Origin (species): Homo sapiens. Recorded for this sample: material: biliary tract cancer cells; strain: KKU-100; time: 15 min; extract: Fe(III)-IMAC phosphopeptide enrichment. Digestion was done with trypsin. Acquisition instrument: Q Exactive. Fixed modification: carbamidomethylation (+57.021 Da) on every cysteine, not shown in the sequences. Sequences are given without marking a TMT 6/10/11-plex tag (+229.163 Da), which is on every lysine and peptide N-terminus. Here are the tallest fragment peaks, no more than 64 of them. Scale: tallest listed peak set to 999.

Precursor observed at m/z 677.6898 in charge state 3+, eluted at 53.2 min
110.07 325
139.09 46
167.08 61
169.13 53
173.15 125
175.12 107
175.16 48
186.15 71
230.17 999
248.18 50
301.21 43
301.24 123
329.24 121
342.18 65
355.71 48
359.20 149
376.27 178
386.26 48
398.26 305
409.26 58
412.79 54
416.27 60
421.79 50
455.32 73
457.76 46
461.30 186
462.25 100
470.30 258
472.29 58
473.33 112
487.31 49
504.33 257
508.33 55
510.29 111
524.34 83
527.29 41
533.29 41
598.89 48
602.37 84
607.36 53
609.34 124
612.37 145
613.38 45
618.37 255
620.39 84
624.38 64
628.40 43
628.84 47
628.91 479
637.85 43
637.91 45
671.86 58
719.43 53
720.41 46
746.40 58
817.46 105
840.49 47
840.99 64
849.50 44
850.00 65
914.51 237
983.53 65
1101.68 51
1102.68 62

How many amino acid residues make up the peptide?
11 residues in total.

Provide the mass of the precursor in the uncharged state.
Neutral mass = 3 × (m/z − 1.00728) = 2030.048 Da.

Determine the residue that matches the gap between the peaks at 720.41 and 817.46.
The separation is 97.05, consistent with proline (P) at residue mass 97.05.

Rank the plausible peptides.
  VS(ph)PKS(ph)PPTDQK	0.99

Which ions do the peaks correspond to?
  230.17 intact tag
  398.26 b2-H3PO4
  504.33 y2
  914.51 y6
  376.27 y1
  301.24 a1
  329.24 b1
  510.29 b5-H3PO4^2
  817.46 y5
  983.53 y7-H3PO4
  719.43 y9-H3PO4^2
  487.31 y2-NH3
  720.41 y4
  457.76 y6^2